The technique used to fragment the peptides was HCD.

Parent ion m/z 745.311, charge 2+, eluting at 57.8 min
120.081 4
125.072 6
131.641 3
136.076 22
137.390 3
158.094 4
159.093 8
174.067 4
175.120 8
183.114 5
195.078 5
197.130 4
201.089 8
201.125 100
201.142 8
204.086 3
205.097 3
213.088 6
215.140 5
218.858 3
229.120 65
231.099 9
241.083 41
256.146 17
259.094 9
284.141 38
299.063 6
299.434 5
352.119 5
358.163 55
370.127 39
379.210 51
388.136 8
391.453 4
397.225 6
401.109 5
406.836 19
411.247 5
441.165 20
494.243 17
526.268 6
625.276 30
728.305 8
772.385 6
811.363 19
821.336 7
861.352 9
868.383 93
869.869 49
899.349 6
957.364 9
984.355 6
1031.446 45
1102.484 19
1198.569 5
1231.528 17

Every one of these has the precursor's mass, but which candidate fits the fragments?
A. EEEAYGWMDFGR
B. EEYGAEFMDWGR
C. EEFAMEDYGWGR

The answer is A.

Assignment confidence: very high
Fragment assignments: y1 at 175.120; y3 at 379.210; y4 at 494.243; y5 at 625.276; y6 at 811.363; y7 at 868.383; y8 at 1031.446; y9 at 1102.484; y10 at 1231.528; b2 at 259.094; b3 at 388.136; y1-NH3 at 158.094; b2-H2O at 241.083; b3-H2O at 370.127; b4-H2O at 441.165; a2 at 231.099; internal EA at 201.089; internal FG at 205.097; F immonium at 120.081; Y immonium at 136.076; W immonium at 159.093